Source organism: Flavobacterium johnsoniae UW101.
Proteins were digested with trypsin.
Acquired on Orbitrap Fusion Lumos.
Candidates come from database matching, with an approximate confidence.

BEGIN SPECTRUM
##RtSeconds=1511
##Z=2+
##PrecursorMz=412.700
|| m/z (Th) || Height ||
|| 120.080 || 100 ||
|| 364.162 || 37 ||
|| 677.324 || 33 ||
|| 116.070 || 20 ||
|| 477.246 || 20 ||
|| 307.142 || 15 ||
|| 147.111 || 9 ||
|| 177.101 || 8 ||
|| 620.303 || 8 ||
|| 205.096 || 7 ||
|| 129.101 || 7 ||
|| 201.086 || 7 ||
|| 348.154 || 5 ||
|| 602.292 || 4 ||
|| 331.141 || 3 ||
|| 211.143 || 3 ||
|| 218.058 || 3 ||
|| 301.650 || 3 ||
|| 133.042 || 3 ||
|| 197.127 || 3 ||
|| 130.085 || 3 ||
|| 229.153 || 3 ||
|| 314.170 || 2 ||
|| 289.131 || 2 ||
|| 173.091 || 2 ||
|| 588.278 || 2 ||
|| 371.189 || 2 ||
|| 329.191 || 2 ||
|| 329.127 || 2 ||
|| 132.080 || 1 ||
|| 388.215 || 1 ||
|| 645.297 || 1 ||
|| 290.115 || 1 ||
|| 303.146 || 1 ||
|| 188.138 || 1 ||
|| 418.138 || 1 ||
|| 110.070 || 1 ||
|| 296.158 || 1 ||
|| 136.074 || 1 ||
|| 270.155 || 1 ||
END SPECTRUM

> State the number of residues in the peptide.
It contains 7 residues.

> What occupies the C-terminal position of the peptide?
K, that is, lysine.

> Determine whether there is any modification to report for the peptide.
Yes, the peptide bears methylation on E3 and carbamidomethylation on C6.

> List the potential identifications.
FGE(me)IGC(cam)K
How sure: 90%

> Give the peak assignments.
ion	m/z
imm. F	120.08
y3	364.16
y6	677.32
y4	477.25
y2	307.14
y1	147.11
a2	177.10
y5	620.30
b2	205.10
y1-H2O	129.10
internal-GE(me)	201.09
b3	348.15
y5-H2O	602.29
internal-IGC(cam)	331.14
internal-GC(cam)	218.06
y5-H2O++	301.65
imm. C(cam)	133.04
y1-NH3	130.09
internal-GE(me)I	314.17
y2-H2O	289.13
internal-GE(me)-CO	173.09
internal-GE(me)IG	371.19
y2-NH3	290.12
internal-GE(me)I-H2O	296.16